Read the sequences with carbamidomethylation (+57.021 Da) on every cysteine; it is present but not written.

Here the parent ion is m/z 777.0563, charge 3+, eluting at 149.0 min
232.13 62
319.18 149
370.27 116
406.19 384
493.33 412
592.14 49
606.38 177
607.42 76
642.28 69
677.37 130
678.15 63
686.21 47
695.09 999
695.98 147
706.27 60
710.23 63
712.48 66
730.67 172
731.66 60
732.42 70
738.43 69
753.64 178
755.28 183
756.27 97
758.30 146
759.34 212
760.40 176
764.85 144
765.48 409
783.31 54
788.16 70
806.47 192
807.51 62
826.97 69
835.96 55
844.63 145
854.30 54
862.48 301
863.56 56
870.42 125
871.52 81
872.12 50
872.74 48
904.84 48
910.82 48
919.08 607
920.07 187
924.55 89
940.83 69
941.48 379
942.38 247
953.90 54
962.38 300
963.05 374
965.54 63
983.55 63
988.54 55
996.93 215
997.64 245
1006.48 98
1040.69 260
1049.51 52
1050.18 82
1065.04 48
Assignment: AIDLNDIDAPN[Deamidated]GLSIEAISSSGR 0.90
Mods: deamidation on N11
Molecular formula: C97H161N27O39
Theoretical neutral mass: 2328.1445 Da
Precursor mass error: +1.1 ppm
Bonds covered: 12 of 22
Residues the ladder does not order: A1-D6, P10-L13, S14-I15, G22-R23
What each peak is:
232.13 62 y2
319.18 149 y3
370.27 116 n/a
406.19 384 y4
493.33 412 y5
592.14 49 n/a
606.38 177 y6
607.42 76 y6 13C
642.28 69 b6
677.37 130 y7
678.15 63 n/a
686.21 47 n/a
695.09 999 y14++
695.98 147 n/a
706.27 60 n/a
710.23 63 n/a
712.48 66 n/a
730.67 172 y15++
731.66 60 n/a
732.42 70 n/a
738.43 69 b7-NH3
753.64 178 n/a
755.28 183 b7
756.27 97 b7 13C
758.30 146 n/a
759.34 212 n/a
760.40 176 n/a
764.85 144 n/a
765.48 409 n/a
783.31 54 n/a
788.16 70 n/a
806.47 192 y8
807.51 62 y8 13C
826.97 69 b16++
835.96 55 n/a
844.63 145 y17++
854.30 54 n/a
862.48 301 b17++
863.56 56 n/a
870.42 125 b8
871.52 81 b8 13C
872.12 50 n/a
872.74 48 n/a
904.84 48 n/a
910.82 48 n/a
919.08 607 b18++
920.07 187 n/a
924.55 89 n/a
940.83 69 n/a
941.48 379 b9
942.38 247 b9 13C
953.90 54 n/a
962.38 300 b19++
963.05 374 n/a
965.54 63 n/a
983.55 63 n/a
988.54 55 y10-H2O
996.93 215 b20-H2O++
997.64 245 n/a
1006.48 98 y10
1040.69 260 b21-H2O++
1049.51 52 b21++
1050.18 82 n/a
1065.04 48 n/a

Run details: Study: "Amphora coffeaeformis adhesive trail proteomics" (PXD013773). Sample from Amphora coffeiformis. Recorded for this sample: material: adhesive trail material. Proteins were proteolysed with trypsin. Low-resolution MS/MS; allow 0.5 m/z on fragment masses.